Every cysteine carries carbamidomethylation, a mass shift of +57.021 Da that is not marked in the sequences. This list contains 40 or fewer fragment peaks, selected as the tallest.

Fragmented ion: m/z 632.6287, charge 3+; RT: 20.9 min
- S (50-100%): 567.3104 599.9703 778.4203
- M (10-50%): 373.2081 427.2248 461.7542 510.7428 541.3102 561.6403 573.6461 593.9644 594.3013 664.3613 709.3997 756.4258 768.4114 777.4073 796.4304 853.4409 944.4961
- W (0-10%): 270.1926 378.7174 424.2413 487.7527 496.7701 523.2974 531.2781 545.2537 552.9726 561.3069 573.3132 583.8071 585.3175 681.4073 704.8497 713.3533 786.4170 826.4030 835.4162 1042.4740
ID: RLPSSPAS[Phospho]PS[Phospho]PKGTPEK
Conf.: 99%
Mods: phosphorylation on S8 and phosphorylation on S10; Intensity explained: 52%; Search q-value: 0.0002; Observed mass: 1894.864 Da
Peaks accounted for: 270.1926 b2, 373.2081 y3, 378.7174 y7(2+), 461.7542 y9-H3PO4(2+), 510.7428 y9(2+), 523.2974 b5-H2O, 531.2781 y5, 541.3102 b5, 545.2537 y10-H3PO4(2+), 599.9703 p-H3PO4(3+), 681.4073 a7, 709.3997 b7, 713.3533 b14-H3PO4(2+), 756.4258 y7, 778.4203 b8-H3PO4, 826.4030 b16-H3PO4(2+), 1042.4740 b10-H3PO4

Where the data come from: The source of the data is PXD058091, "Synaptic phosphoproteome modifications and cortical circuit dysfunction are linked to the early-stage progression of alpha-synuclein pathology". The sample was obtained from Mus musculus. Sample details: strain: C57; material: sensorimotor cortex homogenate; treatment: monomeric alpha-synuclein (control); time: 3 months post-injection; extract: phosphopeptide enrichment (PolyMAC). Protein cleavage by trypsin. Instrument and fragmentation method: Orbitrap Fusion Lumos, HCD.